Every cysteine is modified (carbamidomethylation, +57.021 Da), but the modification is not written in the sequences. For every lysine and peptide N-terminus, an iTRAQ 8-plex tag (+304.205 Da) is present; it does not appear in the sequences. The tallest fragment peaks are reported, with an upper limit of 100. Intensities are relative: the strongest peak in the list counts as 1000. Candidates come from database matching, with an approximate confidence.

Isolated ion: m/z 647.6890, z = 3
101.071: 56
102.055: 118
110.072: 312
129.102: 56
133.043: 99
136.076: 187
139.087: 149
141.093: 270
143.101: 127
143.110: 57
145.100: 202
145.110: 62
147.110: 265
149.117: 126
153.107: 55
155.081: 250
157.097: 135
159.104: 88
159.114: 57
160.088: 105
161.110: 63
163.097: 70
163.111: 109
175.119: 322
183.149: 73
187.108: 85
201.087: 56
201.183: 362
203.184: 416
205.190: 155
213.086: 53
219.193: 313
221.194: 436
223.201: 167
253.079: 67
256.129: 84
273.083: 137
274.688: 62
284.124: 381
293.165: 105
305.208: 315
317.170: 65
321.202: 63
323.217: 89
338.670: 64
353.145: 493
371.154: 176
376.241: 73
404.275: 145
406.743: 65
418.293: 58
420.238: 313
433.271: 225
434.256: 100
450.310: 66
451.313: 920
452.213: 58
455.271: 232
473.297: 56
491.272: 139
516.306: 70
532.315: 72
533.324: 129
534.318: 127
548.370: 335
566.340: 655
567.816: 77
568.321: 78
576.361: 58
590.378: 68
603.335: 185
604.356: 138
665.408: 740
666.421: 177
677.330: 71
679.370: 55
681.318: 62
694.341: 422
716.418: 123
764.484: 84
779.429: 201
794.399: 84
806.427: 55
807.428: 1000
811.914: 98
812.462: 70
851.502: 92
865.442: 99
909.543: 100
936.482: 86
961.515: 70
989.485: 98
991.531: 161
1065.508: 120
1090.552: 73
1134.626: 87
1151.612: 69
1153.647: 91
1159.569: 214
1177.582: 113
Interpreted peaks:
y1 +K: 451.31
y2 +D: 566.34
y3 +V: 665.41
y4 +V: 764.48
y5 +S: 851.50
y8 +PGE: 1134.63
y8++: 567.82
b1 +Q: 433.27
b2 +T: 534.32
b3 +C: 694.34
b4 +L: 807.43
b6 +PG: 961.52
b7 +E: 1090.55
b8 +S: 1177.58
b2-H2O: 516.31
b3-NH3: 677.33
b8-H2O: 1159.57
int PGE: 284.12
int PGES: 371.15
immonium Q: 101.07
immonium E: 102.06
immonium C(cam): 133.04
y8++ isotope: 568.32
Putative IDs:
1. QTCLPGESVVDK: 99%
Modified residues: only the fixed ones | Formula: C69[13C]14H141N21[15N]2O27S | Calculated monoisotopic mass: 1940.0498 Da | Precursor mass error: -2.4 ppm | Intensity explained: 36% | Bond coverage: 10 of 11 | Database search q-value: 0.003 | Organism: Penaeus vannamei

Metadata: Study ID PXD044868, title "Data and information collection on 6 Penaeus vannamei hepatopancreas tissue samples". Sample species: Penaeus vannamei. Sample conditions: material: hepatopancreas; treatment: white spot syndrome virus infection; time: 12 h post infection. Digestion: trypsin. Data were collected on Q Exactive HF.